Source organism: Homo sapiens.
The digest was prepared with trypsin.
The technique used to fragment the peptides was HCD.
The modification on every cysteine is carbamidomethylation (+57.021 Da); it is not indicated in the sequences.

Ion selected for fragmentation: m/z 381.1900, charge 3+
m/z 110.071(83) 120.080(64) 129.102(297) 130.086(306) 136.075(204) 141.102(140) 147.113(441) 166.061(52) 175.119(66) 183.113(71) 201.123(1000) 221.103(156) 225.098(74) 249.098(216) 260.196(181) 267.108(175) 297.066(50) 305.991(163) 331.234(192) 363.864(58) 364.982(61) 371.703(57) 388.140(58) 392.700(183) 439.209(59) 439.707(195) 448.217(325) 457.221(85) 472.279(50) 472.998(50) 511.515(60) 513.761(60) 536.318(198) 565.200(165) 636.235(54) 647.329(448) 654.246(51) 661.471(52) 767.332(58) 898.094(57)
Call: DLEHSNDALK (90%)
Elemental formula: C47H76N14O19
Calculated mass: 1140.5411 Da
Mass error: +6.2 ppm
Share of listed intensity explained: 64%
Protein match: Centromere-associated protein E (CENPE, Q02224)
Organism: Homo sapiens
Residues whose order the peaks leave open: S5-D7
Ions assigned:
- 110.071: imm. H
- 129.102: y1-H2O
- 130.086: y1-NH3
- 147.113: y1
- 201.123: a2
- 225.098: internal HS
- 249.098: internal EH-H2O
- 260.196: y2
- 267.108: internal EH
- 331.234: y3
- 392.700: y7++
- 448.217: y8-H2O++
- 457.221: y8++
- 513.761: y9++
- 647.329: y6